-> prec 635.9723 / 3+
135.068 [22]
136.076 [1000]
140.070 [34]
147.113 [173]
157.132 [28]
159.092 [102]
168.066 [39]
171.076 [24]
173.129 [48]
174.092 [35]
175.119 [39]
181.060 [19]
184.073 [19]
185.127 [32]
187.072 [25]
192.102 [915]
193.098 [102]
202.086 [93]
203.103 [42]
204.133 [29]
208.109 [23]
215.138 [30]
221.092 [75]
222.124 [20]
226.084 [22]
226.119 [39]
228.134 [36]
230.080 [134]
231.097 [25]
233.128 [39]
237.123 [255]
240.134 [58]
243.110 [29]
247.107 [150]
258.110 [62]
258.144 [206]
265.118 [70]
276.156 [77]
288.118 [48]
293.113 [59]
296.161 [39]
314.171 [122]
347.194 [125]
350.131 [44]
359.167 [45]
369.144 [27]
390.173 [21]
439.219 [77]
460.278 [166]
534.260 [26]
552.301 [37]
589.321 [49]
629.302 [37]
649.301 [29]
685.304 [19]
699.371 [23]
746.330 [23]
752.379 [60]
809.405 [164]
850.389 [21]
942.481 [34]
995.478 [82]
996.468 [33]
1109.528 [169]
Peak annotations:
147.113  y1 +K
276.156  y2 +E
347.194  y3 +A
460.278  y4 +L
589.321  y5 +E
752.379  y6 +Y
809.405  y7 +G
995.478  y8 +W
1109.528  y9 +N
265.118  b2 +YT
258.144  y2-H2O
247.107  b2-H2O
237.123  a2
157.132  LA-CO internal
185.127  LA internal
187.072  EG internal
193.098  GY-CO internal
203.103  TE-CO internal
221.092  GY internal
231.097  TE internal
258.110  EGA internal
288.118  TEG internal
293.113  YE internal
296.161  ELA-H2O internal
314.171  ELA internal
136.076  Y immonium
159.092  W immonium
Plausible peptides:
* YTEGAFKNWGYELAEK [high]
PTMs: none
Formula: C89H124N20O27
Precursor error: +0.3 ppm
Explained intensity: 61%
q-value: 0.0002
Source protein: Isocitrate dehydrogenase [NADP] (icd, A0A0B6AZU0)
Residues: 227-242
Taxon: Priestia megaterium

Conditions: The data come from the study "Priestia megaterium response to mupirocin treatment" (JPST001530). The sample is from Priestia megaterium NBRC 15308 = ATCC 14581. Sample details: strain: NBRC 15308 (ATCC 14581). Digestion: trypsin. Acquisition was done on Q Exactive.